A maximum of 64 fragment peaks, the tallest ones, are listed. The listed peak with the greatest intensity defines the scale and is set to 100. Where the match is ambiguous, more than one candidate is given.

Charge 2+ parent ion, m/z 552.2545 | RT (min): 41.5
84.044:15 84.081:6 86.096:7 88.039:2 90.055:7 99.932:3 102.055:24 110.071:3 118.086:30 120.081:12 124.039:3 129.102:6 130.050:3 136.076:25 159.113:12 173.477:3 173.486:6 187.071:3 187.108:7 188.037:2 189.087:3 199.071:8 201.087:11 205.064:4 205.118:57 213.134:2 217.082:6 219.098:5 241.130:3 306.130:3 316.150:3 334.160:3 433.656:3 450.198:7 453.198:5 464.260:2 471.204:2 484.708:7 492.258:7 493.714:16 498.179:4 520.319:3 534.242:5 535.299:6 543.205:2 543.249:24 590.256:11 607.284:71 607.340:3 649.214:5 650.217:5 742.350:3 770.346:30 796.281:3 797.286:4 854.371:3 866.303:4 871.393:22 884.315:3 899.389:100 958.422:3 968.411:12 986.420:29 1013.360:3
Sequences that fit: {"RTYADYESV": 0.99}
Theoretical neutral mass: 1102.4931 Da
Intensity explained: 76%
Taxon: Homo sapiens
Ion assignments: 118.09 [y1] | 205.12 [y2] | 334.16 [y3] | 492.26 [b4] | 607.28 [b5] | 770.35 [b6] | 899.39 [b7] | 450.20 [b7(2+)] | 986.42 [b8] | 493.71 [b8(2+)] | 187.11 [y2-H2O] | 316.15 [y3-H2O] | 241.13 [b2-NH3] | 590.26 [b5-NH3] | 968.41 [b8-H2O] | 484.71 [b8-H2O(2+)] | 464.26 [a4] | 742.35 [a6] | 871.39 [a7] | 958.42 [a8] | 543.25 [precursor-H2O(2+)] | 187.07 [internal AD] | 189.09 [internal ES-CO] | 199.07 [internal ES-H2O] | 217.08 [internal ES] | 84.04 [Imm-E-H2O] | 88.04 [Imm-D] | 102.06 [Imm-E] | 136.08 [Imm-Y]
Probable second peptide in the scan: GM[Oxidation]EEGEFSEA/2 at m/z 551.21, with 90.06 [y1] | 205.06 [b2] | 219.10 [y2] | 306.13 [y3] | 453.20 [y4] | 649.21 [b6] | 796.28 [b7]

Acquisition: organism=Homo sapiens. Sample details: run type: fraction series; strain: SK-N-MC expressing HLA-A*02:01; material: cells; health: Ewing sarcoma; treatment: interferon gamma; dose: 100 IU/mL; time: 24 h; extract: HLA class I peptides (bb7.2 immunoprecipitation); fraction: 3. The peptides were not produced by a protease digestion step. Precursors were fragmented using HCD; instrument: Orbitrap Fusion.